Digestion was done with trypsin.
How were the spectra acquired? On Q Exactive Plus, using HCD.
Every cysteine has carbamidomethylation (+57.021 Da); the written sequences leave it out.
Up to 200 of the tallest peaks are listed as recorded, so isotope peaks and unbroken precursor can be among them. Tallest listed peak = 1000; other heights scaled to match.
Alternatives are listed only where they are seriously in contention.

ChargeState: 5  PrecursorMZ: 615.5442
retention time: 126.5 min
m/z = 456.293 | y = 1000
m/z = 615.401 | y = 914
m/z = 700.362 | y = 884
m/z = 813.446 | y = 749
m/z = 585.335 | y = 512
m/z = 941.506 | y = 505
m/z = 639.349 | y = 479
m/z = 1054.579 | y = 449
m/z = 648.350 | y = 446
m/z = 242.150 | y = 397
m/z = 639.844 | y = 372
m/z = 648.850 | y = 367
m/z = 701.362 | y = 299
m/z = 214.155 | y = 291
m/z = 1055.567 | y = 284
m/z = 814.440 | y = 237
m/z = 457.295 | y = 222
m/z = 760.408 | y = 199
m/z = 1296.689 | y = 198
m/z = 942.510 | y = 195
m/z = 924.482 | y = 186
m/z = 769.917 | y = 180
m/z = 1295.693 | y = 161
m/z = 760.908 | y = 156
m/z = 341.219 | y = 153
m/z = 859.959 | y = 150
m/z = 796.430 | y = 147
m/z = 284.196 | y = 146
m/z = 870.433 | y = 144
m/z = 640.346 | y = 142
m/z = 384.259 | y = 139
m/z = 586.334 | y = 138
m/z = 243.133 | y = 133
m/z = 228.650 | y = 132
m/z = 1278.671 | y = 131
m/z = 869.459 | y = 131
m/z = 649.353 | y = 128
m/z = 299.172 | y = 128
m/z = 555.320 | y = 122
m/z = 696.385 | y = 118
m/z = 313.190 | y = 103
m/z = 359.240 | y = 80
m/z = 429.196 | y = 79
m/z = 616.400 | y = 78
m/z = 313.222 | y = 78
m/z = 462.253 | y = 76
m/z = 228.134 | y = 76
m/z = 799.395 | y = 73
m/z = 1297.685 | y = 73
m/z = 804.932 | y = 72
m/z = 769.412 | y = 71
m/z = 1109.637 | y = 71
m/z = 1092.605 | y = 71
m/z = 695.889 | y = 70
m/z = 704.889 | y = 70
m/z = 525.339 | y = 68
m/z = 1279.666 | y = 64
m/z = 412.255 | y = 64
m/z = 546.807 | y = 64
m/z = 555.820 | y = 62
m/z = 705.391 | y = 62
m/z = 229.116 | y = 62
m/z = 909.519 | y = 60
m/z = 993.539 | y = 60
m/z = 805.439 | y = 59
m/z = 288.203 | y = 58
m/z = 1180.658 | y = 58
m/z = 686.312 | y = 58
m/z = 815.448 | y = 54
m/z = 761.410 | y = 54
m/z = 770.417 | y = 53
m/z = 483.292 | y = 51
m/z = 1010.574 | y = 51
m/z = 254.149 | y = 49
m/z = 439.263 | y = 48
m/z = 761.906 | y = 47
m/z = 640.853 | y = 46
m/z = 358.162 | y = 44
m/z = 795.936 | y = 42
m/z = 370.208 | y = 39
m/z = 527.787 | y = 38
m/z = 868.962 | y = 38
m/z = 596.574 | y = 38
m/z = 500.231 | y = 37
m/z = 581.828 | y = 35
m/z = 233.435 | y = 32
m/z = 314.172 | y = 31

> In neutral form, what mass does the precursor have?
(m/z − 1.00728) × 5 = 3072.685 Da.

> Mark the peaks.
288.203 y(2)+ +LR; 359.240 y(3)+ +A; 456.293 y(4)+ +P; 228.650 y(4)++; 585.335 y(5)+ +E; 700.362 y(6)+ +D; 813.446 y(7)+ +I; 941.506 y(8)+ +Q; 1054.579 y(9)+ +I; 242.150 b(2)+ +QI; 313.190 b(3)+ +A; 1109.637 b(10)+; 555.320 b(10)++; 1180.658 b(11)+ +A; 1295.693 b(12)+ +D; 648.350 b(12)++; 704.889 b(13)++ +L; 769.412 b(14)++ +E; 804.932 b(15)++ +A; 868.962 b(17)++ +AG; 439.263 y(4)-NH3+; 924.482 y(8)-NH3+; 462.253 y(8)-H2O++; 993.539 b(9)-NH3+; 1092.605 b(10)-NH3+; 546.807 b(10)-NH3++; 581.828 b(11)-H2O++; 1278.671 b(12)-NH3+; 639.349 b(12)-H2O++; 695.889 b(13)-H2O++; 696.385 b(13)-NH3++; 760.408 b(14)-H2O++; 859.959 b(17)-H2O++; 214.155 a(2)+; 228.134 int. GIG; 229.116 int. EV; 243.133 int. LE; 284.196 int. IGI; 299.172 int. AGIG; 314.172 int. LEA; 341.219 int. GIGI; 358.162 int. DLE; 412.255 int. GIIQ; 429.196 int. ADLE; 457.295 y(4)+ 13C; 555.820 b(10)++ 13C; 586.334 y(5)+ 13C; 648.850 b(12)++ 13C; 649.353 b(12)++ 13C2; 701.362 y(6)+ 13C; 705.391 b(13)++ 13C; 760.908 b(14)-H2O++ 13C; 761.410 b(14)-H2O++ 13C2; 761.906 b(14)-H2O++ 13C3; 805.439 b(15)++ 13C; 942.510 y(8)+ 13C; 1279.666 b(12)-NH3+ 13C; 1296.689 b(12)+ 13C; 1297.685 b(12)+ 13C2

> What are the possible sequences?
#1 QIALALRDEVADLEAAGIGIIQIDEPALR	very high, 99%

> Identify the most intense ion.
The identity of the m/z 456.293 peak is y(4)+: the last 4 residues (PALR), charge 1+.

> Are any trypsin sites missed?
1 skipped, after R7.